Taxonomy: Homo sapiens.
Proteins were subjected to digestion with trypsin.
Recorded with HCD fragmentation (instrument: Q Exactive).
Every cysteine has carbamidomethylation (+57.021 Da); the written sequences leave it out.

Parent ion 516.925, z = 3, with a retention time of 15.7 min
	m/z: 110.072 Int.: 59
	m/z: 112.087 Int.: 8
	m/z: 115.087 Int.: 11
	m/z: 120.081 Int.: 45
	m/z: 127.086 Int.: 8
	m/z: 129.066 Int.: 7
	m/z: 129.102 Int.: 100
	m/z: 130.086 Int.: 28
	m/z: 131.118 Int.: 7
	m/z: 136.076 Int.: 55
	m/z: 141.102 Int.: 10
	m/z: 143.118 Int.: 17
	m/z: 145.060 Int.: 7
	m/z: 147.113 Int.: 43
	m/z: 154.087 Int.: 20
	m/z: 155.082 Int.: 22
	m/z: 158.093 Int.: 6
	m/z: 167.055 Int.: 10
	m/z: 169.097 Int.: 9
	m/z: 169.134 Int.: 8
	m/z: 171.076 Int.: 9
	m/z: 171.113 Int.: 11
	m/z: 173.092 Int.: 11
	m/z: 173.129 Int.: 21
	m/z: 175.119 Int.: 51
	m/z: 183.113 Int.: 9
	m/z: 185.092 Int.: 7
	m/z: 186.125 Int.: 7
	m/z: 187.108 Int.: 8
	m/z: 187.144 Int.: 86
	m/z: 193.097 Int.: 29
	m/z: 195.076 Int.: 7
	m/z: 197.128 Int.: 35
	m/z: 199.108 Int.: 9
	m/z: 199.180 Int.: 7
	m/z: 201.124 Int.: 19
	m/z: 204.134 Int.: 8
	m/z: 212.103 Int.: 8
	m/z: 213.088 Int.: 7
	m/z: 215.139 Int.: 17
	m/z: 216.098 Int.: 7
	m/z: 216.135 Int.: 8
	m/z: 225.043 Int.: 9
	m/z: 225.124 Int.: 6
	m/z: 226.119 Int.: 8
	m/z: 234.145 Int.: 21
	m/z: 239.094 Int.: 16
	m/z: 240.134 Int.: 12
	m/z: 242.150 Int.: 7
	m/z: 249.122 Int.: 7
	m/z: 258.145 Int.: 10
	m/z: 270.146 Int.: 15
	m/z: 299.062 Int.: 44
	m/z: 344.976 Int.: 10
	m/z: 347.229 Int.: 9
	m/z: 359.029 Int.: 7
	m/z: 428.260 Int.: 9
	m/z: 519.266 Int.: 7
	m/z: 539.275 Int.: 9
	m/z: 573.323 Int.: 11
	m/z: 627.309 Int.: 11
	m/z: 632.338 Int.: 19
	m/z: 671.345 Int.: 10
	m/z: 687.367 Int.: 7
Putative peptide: TLQDM(ox)EKNPELSK (0.99)
PTMs: oxidation on M5
Formula: C64H109N17O25S
Explained intensity: 32%
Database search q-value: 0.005
From protein: Transport and Golgi organization protein 1 homolog (MIA3, Q5JRA6)
Species: Homo sapiens
Order not fixed by the main ion series: T1-L2, Q3-K7, P9-E10
Annotated peaks:
y1	147.113
y2	234.145
y3	347.229
y5	573.323
y6	687.367
b2	215.139
y1-H2O	129.102
y1-NH3	130.086
y2-H2O	216.135
b2-H2O	197.128
a2	187.144